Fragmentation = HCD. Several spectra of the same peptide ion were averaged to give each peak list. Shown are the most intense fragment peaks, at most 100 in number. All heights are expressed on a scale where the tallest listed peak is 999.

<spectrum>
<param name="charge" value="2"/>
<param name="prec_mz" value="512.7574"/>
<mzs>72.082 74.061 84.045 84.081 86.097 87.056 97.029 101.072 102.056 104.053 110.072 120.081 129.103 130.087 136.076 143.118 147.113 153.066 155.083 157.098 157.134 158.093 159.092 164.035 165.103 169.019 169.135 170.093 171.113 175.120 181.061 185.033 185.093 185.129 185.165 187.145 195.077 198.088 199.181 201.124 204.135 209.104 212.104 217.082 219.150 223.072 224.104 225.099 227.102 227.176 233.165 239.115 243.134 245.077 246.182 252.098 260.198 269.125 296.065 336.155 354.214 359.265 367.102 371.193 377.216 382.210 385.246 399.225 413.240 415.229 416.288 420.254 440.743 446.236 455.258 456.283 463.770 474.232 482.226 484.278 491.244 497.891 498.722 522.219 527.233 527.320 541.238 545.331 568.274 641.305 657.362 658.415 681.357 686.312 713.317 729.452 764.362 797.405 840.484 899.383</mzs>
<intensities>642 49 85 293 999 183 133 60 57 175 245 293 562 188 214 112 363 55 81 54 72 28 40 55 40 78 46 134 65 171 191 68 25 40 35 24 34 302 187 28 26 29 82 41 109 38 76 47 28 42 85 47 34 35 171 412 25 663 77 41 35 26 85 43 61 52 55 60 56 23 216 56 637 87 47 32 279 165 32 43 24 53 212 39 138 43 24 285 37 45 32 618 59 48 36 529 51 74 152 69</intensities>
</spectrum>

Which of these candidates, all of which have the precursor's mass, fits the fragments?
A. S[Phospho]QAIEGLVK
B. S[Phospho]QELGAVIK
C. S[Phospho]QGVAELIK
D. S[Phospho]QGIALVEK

The answer is A.

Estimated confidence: 0.99
Fragment assignments: immonium V at 72.082 | immonium E-H2O at 84.045 | immonium K-NH3 at 84.081 | immonium L/I at 86.097 | immonium Q at 101.072 | immonium E at 102.056 | y1-H2O+ at 129.103 | y1-NH3+ at 130.087 | internal GL-CO at 143.118 | y1+ at 147.113 | internal AI-CO at 157.134 | internal GL at 171.113 | internal AI at 185.129 | b2-H3PO4+ at 198.088 | internal IE at 243.134 | y2+ at 246.182 | b3-H3PO4+ at 269.125 | b2+ at 296.065 | y3+ at 359.265 | b3+ at 367.102 | internal AIEG at 371.193 | b4-H3PO4+ at 382.210 | internal EGLV at 399.225 | internal IEGL at 413.240 | y4+ at 416.288 | y8-H2O++ at 420.254 | parent-H3PO4++ at 463.770 | y5-H2O+ at 527.320 | y5+ at 545.331 | b6-H3PO4+ at 568.274 | y6+ at 658.415 | b7-H3PO4+ at 681.357 | y7+ at 729.452 | y8-NH3+ at 840.484